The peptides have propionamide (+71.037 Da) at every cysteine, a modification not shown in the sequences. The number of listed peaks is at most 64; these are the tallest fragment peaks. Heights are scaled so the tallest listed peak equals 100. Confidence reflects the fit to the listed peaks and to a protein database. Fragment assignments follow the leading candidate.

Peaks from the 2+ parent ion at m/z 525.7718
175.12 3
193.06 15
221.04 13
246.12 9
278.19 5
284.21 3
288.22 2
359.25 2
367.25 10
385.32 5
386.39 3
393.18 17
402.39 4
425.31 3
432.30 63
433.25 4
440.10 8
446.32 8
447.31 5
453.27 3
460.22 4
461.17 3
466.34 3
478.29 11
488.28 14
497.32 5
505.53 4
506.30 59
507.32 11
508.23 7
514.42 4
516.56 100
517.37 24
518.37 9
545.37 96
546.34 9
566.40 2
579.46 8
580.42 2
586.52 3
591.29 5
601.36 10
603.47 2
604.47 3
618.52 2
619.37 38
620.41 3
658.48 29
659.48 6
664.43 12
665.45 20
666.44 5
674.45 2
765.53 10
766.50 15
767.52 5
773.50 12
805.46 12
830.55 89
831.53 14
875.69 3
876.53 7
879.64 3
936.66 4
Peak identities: {"175.12": "y(1)", "246.12": "y(2)", "432.30": "y(3)", "545.37": "y(4)", "658.48": "y(5)", "773.50": "y(6)", "830.55": "y(7)", "497.32": "y(8)^2", "221.04": "b(2)", "278.19": "b(3)", "393.18": "b(4)", "506.30": "b(5)", "619.37": "b(6)", "805.46": "b(7)", "876.53": "b(8)", "488.28": "b(5)-H2O", "601.36": "b(6)-H2O", "193.06": "a(2)", "478.29": "a(5)", "516.56": "precursor-H2O^2", "433.25": "y(3) 13C", "507.32": "b(5) 13C", "546.34": "y(4) 13C", "620.41": "b(6) 13C", "659.48": "y(5) 13C", "831.53": "y(7) 13C"}
Sequence: GYGDIIWAR, probability 99%
Modifications: none; Mass error: -0.4 ppm; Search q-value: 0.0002

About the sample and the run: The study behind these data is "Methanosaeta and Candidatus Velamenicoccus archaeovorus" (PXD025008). Conditions of this sample: run type: fraction series; organism: Methanosaeta and Candidatus Velamenicoccus archaeovorus (enrichment culture); material: cells; medium: methanogenic medium with limonene as carbon source; extract: 10 000 S pellet (10kS cells); fraction: gel slice 02. For digestion, trypsin was used. MS/MS on LTQ Orbitrap Velos, fragmentation by CID. Expect fragment mass errors of up to 0.5 m/z.